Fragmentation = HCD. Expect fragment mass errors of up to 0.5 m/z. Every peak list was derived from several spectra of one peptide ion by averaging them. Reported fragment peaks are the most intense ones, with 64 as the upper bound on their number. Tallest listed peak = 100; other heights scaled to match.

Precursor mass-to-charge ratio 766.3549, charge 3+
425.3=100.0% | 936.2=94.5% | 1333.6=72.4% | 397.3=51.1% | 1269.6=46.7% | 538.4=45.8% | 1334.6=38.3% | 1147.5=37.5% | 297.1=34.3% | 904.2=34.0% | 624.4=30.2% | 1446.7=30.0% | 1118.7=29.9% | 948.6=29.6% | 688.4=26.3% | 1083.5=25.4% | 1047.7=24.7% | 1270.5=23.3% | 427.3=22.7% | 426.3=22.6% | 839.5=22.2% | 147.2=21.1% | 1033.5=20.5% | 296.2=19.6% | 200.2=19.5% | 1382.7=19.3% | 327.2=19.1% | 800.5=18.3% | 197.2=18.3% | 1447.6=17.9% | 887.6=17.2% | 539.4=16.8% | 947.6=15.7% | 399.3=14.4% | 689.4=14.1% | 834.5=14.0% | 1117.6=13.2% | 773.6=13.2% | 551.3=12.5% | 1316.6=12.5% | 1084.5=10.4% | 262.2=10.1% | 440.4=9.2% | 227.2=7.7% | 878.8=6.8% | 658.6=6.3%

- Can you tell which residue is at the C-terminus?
  That is lysine (K).

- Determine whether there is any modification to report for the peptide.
  Yes, namely oxidation on M16.

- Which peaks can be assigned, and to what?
  147.2 [y_1], 200.2 [y_2-H2O], 296.2 [b_3-H2O], 297.1 [b_3-NH3], 399.3 [a_4], 427.3 [b_4], 551.3 [y_5], 658.6 [y_11-H2O 2+], 688.4 [y_6], 689.4 [y_6 isotope], 773.6 [y_13 2+], 834.5 [b_8-NH3], 887.6 [y_15 2+], 936.2 [y_16 2+], 947.6 [b_16 2+ or b_9-NH3], 1033.5 [y_9], 1047.7 [y_18-H2O 2+], 1147.5 [y_10], 1333.6 [y_11], 1334.6 [y_11 isotope], 1446.7 [y_12], 1447.6 [y_12 isotope]

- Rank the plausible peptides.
  NAQIPLDVIWNDDDHM[Oxidation]DAAK
Confidence: 99%
Other possibilities: none

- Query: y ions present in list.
  y1, y5, y6, y9, y10, y11, y12, y13, y15 and y16.

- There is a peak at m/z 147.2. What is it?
  Peak m/z 147.2 -> y_1: the last residue (K), charge 1+.

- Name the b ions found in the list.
  b4.